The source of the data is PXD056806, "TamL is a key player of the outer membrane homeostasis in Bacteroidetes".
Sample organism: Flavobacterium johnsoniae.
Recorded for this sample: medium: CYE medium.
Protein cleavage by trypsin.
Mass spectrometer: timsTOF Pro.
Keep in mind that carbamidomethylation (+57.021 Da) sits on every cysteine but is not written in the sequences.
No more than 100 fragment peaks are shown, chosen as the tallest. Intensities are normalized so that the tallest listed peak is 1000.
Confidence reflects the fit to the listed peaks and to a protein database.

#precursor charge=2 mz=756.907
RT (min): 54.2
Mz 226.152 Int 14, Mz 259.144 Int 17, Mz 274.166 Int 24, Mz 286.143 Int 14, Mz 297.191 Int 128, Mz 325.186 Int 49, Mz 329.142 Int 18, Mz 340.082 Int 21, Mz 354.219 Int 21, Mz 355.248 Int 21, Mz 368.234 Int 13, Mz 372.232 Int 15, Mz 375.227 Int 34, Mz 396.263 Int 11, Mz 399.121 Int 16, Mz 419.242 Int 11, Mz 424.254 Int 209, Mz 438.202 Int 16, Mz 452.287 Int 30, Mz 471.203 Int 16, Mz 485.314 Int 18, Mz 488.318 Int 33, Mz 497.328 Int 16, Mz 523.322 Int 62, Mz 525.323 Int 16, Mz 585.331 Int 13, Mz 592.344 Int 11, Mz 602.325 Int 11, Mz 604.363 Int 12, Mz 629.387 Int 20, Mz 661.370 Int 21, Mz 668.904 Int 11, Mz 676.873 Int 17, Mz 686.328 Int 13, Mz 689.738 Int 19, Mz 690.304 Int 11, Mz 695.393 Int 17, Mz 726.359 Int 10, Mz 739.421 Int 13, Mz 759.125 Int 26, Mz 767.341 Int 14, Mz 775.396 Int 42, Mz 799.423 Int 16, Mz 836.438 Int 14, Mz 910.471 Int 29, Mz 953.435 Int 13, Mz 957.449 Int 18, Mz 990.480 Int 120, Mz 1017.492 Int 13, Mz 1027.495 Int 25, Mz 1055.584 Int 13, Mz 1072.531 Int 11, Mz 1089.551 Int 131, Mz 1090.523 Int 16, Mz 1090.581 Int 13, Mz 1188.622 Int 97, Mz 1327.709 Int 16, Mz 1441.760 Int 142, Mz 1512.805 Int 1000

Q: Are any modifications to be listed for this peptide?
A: No modification to report.

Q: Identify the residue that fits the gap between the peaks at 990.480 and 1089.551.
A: Here the gap is 99.071, a match for valine (V) with its residue mass of 99.068.

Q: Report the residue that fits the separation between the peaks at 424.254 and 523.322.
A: That is a gap of 99.068, so it matches valine (V) (residue mass 99.068).

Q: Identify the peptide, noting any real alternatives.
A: APGVVVSQDGDLSIR
Certainty: confident
Runners-up: -

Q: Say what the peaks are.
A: 1512.805 p | 424.254 b5 | 1441.760 y14 | 1089.551 y10 | 297.191 a4 | 990.480 y9 | 1188.622 y11 | 523.322 b6 | 325.186 b4 | 775.396 y7 | 488.318 y4 | 452.287 internal PGVVV | 585.331 y5-H2O | 1072.531 y10-NH3 | 592.344 b7-H2O

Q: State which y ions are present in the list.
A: y4, y7, y9, y10, y11 and y14.

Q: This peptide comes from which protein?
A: TonB-dependent receptor (BKM63_08565, A0A1J7CTD2), residues 76 to 90; the same sequence is also encoded elsewhere (other genes: 2).

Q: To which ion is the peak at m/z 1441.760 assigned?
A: The identity of the m/z 1441.760 peak is y14: the last 14 residues (PGVVVSQDGDLSIR), charge 1+.